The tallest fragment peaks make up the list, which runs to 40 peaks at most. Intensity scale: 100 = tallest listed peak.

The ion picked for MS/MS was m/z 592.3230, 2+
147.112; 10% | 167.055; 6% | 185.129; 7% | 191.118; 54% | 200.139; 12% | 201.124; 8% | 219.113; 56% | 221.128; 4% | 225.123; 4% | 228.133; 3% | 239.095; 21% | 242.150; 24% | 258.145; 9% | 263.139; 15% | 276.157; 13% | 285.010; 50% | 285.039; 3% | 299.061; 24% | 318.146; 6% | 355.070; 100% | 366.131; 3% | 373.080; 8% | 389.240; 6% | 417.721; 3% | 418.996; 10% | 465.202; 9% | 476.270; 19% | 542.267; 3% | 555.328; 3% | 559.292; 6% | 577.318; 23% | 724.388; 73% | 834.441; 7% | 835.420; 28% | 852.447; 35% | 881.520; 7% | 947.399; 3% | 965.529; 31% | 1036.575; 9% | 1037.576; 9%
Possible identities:
1. FALQFTSIEK 99%
Monoisotopic mass: 1182.6285 Da | Bond coverage: 9 of 9 | Source protein: Cytochrome c domain-containing protein (B9G79_06600, A0A1Z3N736) | Position in protein: 304-313 | Organism: Bdellovibrio bacteriovorus
Ion assignments:
147.112: y1
185.129: AL internal
191.118: a2
201.124: SI internal
219.113: b2
242.150: LQ internal
258.145: y2-H2O
276.157: y2
389.240: y3
417.721: y7-H2O 2+
476.270: y4
577.318: y5
724.388: y6
834.441: y7-H2O
835.420: y7-NH3
852.447: y7
965.529: y8
1036.575: y9
1037.576: y9 isotope

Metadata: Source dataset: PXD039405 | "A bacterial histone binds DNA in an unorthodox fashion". Conditions of this sample: organism: Bdellovibrio bacteriovorus; material: cells; extract: whole cell extract; method: Q Exactive, HCD, 120 min gradient. Proteins were proteolysed with trypsin. The technique used to fragment the peptides was HCD.